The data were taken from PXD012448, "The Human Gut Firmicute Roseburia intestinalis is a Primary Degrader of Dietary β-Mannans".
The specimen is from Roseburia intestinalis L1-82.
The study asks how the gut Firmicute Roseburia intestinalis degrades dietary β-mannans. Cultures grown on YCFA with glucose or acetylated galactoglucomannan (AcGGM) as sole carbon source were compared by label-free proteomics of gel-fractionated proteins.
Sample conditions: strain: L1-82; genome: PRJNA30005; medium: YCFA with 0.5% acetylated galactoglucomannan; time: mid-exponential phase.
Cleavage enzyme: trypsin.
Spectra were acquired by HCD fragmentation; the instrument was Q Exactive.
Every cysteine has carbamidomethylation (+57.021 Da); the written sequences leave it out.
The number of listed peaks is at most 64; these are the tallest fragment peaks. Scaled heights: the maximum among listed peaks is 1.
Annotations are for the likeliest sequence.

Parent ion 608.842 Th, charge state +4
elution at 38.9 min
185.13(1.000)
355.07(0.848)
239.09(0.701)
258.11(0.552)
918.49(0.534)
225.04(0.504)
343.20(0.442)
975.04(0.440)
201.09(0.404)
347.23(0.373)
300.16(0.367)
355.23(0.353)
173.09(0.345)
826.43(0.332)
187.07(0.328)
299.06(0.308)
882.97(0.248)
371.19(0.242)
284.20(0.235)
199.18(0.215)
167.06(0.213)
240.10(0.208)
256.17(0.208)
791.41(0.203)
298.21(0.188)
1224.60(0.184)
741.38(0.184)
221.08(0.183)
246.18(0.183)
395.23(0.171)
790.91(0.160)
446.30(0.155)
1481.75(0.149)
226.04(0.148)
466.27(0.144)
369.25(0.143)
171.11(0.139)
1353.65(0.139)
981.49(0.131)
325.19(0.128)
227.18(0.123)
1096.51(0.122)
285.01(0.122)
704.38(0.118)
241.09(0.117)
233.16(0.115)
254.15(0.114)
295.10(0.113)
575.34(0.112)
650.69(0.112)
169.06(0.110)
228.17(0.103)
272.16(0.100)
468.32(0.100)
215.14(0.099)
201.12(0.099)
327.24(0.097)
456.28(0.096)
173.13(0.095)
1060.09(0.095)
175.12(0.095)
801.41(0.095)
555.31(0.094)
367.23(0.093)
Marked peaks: 246.18 = y2, 347.23 = y3, 446.30 = y4, 575.34 = y5, 704.38 = y6, 981.49 = y8, 1096.51 = y9, 1224.60 = y10, 1353.65 = y11, 1481.75 = y12, 741.38 = y12++, 790.91 = y13++, 826.43 = y14++, 882.97 = y15++, 918.49 = y16++, 975.04 = y17++, 1060.09 = y19++, 185.13 = b2, 371.19 = b4, 228.17 = y2-H2O, 215.14 = y4-NH3++, 466.27 = b5-H2O, 343.20 = a4, 256.17 = int. ALA, 258.11 = int. AEG, 284.20 = int. GII, 298.21 = int. IIA, 300.16 = int. EGI, 355.23 = int. GIIA, 369.25 = int. IALA, 791.41 = y13++ isotope
Suggested sequence: IAEGIIALAVKEKDNYEEVTVK - 99%
PTMs: none; Calculated mass: 2431.3210 Da; Matched intensity: 54%; Bonds covered: 18 of 21; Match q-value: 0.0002; Species: Roseburia intestinalis; Observed mass: 2431.339 Da